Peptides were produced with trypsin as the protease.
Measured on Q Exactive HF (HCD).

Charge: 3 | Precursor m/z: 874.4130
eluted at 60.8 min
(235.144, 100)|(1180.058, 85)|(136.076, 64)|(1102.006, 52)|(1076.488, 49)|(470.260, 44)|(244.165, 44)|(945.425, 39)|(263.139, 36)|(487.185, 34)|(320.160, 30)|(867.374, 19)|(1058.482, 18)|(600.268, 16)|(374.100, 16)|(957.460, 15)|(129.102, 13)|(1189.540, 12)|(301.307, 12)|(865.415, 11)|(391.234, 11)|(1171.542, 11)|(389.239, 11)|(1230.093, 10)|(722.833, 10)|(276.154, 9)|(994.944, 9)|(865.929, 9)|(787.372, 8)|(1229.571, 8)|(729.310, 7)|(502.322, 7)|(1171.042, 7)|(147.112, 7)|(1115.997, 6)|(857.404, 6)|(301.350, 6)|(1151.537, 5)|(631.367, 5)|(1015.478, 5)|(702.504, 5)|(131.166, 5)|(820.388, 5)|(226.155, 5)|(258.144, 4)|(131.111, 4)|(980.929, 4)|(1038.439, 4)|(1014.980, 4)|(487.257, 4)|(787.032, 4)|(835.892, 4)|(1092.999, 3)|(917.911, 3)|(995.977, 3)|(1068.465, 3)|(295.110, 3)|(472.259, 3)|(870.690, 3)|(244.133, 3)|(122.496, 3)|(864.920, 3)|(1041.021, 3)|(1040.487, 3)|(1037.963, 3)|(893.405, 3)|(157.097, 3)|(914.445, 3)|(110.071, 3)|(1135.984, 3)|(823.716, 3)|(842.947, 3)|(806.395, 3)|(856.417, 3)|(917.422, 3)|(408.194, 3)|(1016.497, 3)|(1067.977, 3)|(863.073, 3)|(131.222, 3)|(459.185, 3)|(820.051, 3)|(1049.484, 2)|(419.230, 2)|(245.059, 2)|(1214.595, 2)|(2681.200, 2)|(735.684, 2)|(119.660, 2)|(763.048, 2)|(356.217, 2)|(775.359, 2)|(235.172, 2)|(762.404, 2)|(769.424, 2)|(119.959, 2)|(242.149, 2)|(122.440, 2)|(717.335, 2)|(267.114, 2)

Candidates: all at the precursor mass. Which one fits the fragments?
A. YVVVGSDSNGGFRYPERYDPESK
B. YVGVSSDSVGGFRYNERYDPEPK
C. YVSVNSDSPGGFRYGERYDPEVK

Final answer: B, YVGVSSDSVGGFRYNERYDPEPK.

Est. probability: 99%
Fragment annotation: 147.112 (y1 +K), 244.165 (y2 +P), 470.260 (y4 +PE), 835.892 (y13²⁺), 957.460 (y16²⁺ +SVG), 1014.980 (y17²⁺ +D), 1058.482 (y18²⁺ +S), 1102.006 (y19²⁺ +S), 1151.537 (y20²⁺ +V), 1180.058 (y21²⁺ +G), 787.032 (y21³⁺), 263.139 (b2 +YV), 320.160 (b3 +G), 419.230 (b4 +V), 1076.488 (b19²⁺), 1189.540 (b21²⁺ +PE), 129.102 (y1-H2O), 226.155 (y2-H2O), 1015.478 (y8-H2O), 1049.484 (y18-H2O²⁺), 1092.999 (y19-H2O²⁺), 1171.042 (y21-H2O²⁺), 1171.542 (y21-NH3²⁺), 1067.977 (b19-NH3²⁺), 235.144 (a2), 391.234 (a4), 157.097 (VG internal), 136.076 (imm(Y)), 787.372 (y21³⁺+i)